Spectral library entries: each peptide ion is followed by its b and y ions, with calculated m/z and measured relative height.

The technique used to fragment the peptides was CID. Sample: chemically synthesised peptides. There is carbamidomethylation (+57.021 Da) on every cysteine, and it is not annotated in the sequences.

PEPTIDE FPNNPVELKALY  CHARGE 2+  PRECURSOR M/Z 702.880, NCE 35
mz 245.128 abund 79 <b2>
mz 295.165 abund 228 <y2>
mz 359.171 abund 80 <b3>
mz 366.202 abund 45 <y3>
mz 418.250 abund 3 <y7++>
mz 466.776 abund 57 <y8++>
mz 473.214 abund 552 <b4>
mz 494.297 abund 368 <y4>
mz 520.282 abund 72 <b9++>
mz 555.801 abund 761 <b10++>
mz 570.267 abund 27 <b5>
mz 580.819 abund 82 <y10++>
mz 607.381 abund 374 <y5>
mz 612.343 abund 1000 <b11++>
mz 629.346 abund 568 <y11++>
mz 669.336 abund 283 <b6>
mz 736.424 abund 186 <y6>
mz 798.378 abund 412 <b7>
mz 835.492 abund 80 <y7>
mz 911.462 abund 571 <b8>
mz 932.545 abund 807 <y8>
mz 1039.557 abund 418 <b9>
mz 1046.588 abund 136 <y9>
mz 1110.594 abund 315 <b10>
mz 1160.631 abund 155 <y10>
mz 1223.678 abund 101 <b11>
mz 1257.684 abund 9 <y11>

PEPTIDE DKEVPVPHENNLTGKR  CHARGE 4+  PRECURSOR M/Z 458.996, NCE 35
mz 152.111 abund 1 <y2++>
mz 175.119 abund 85 <y1>
mz 180.621 abund 10 <y3++>
mz 187.090 abund 7 <b3++>
mz 192.127 abund 2 <y5+++>
mz 230.142 abund 7 <y6+++>
mz 231.145 abund 33 <y4++>
mz 244.129 abund 76 <b2>
mz 268.156 abund 10 <y7+++>
mz 285.150 abund 109 <b5++>
mz 287.687 abund 22 <y5++>
mz 301.496 abund 2 <b8+++>
mz 303.214 abund 21 <y2>
mz 334.684 abund 20 <b6++>
mz 344.510 abund 16 <b9+++>
mz 344.709 abund 16 <y6++>
mz 356.856 abund 53 <y9+++>
mz 360.235 abund 179 <y3>
mz 373.172 abund 56 <b3>
mz 382.524 abund 8 <b10+++>
mz 383.211 abund 241 <b7++>
mz 389.207 abund 828 <y10+++>
mz 401.730 abund 36 <y7++>
mz 422.230 abund 114 <y11+++>
mz 451.740 abund 47 <b8++>
mz 458.233 abund 1 <b12+++>
mz 461.283 abund 27 <y4>
mz 466.251 abund 67 <y8++>
mz 472.240 abund 230 <b4>
mz 487.604 abund 209 <y13+++>
mz 491.916 abund 55 <b13+++>
mz 510.923 abund 7 <b14+++>
mz 516.261 abund 21 <b9++>
mz 530.618 abund 37 <y14+++>
mz 534.781 abund 270 <y9++>
mz 553.621 abund 51 <b15+++>
mz 569.293 abund 146 <b5>
mz 573.283 abund 90 <b10++>
mz 573.316 abund 90 <y15+++>
mz 574.367 abund 235 <y5>
mz 583.307 abund 1000 <y10++>
mz 630.304 abund 439 <b11++>
mz 632.841 abund 71 <y11++>
mz 668.361 abund 165 <b6>
mz 681.368 abund 451 <y12++>
mz 686.846 abund 73 <b12++>
mz 688.410 abund 17 <y6>
mz 737.370 abund 2 <b13++>
mz 765.414 abund 5 <b7>
mz 795.423 abund 1 <y14++>
mz 802.453 abund 9 <y7>
mz 859.471 abund 1 <y15++>
mz 902.473 abund 4 <b8>
mz 931.496 abund 19 <y8>
mz 1031.516 abund 3 <b9>
mz 1068.554 abund 1 <y9>
mz 1145.559 abund 1 <b10>
mz 1165.607 abund 1 <y10>

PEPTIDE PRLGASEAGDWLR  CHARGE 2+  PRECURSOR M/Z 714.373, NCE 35
mz 254.161 abund 43 <b2>
mz 288.203 abund 22 <y2>
mz 291.672 abund 3 <b6++>
mz 356.193 abund 13 <b7++>
mz 359.188 abund 10 <y6++>
mz 367.245 abund 14 <b3>
mz 420.222 abund 10 <b9++>
mz 424.267 abund 16 <b4>
mz 467.225 abund 8 <y8++>
mz 474.282 abund 939 <y3>
mz 477.736 abund 31 <b10++>
mz 495.304 abund 15 <b5>
mz 531.254 abund 11 <y10++>
mz 570.775 abund 30 <b11++>
mz 582.336 abund 36 <b6>
mz 589.309 abund 29 <y4>
mz 627.317 abund 45 <b12++>
mz 646.331 abund 39 <y5>
mz 665.847 abund 88 <y12++>
mz 717.368 abund 10 <y6>
mz 782.416 abund 24 <b8>
mz 839.437 abund 33 <b9>
mz 846.410 abund 24 <y7>
mz 933.442 abund 57 <y8>
mz 954.464 abund 1000 <b10>
mz 1004.480 abund 30 <y9>
mz 1061.501 abund 67 <y10>
mz 1140.543 abund 58 <b11>
mz 1174.585 abund 197 <y11>
mz 1253.627 abund 108 <b12>

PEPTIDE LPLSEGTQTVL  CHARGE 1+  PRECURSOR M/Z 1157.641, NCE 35
mz 324.228 abund 8 <b3>
mz 411.260 abund 4 <b4>
mz 460.277 abund 10 <y4>
mz 540.303 abund 106 <b5>
mz 561.324 abund 11 <y5>
mz 597.324 abund 52 <b6>
mz 618.346 abund 3 <y6>
mz 698.372 abund 48 <b7>
mz 747.388 abund 10 <y7>
mz 826.430 abund 227 <b8>
mz 834.420 abund 66 <y8>
mz 927.478 abund 172 <b9>
mz 947.504 abund 29 <y9>
mz 1026.547 abund 1000 <b10>
mz 1044.557 abund 75 <y10>

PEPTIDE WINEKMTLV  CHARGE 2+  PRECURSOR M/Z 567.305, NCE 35
mz 231.170 abund 25 <y2>
mz 296.180 abund 6 <y5++>
mz 300.171 abund 74 <b2>
mz 332.218 abund 5 <y3>
mz 336.179 abund 2 <b5++>
mz 414.214 abund 12 <b3>
mz 417.723 abund 5 <y7++>
mz 452.223 abund 175 <b7++>
mz 474.265 abund 34 <y8++>
mz 508.765 abund 1000 <b8++>
mz 543.256 abund 45 <b4>
mz 591.353 abund 14 <y5>
mz 671.351 abund 19 <b5>
mz 720.396 abund 26 <y6>
mz 802.392 abund 16 <b6>
mz 834.439 abund 248 <y7>
mz 903.439 abund 76 <b7>
mz 947.523 abund 7 <y8>
mz 1016.523 abund 70 <b8>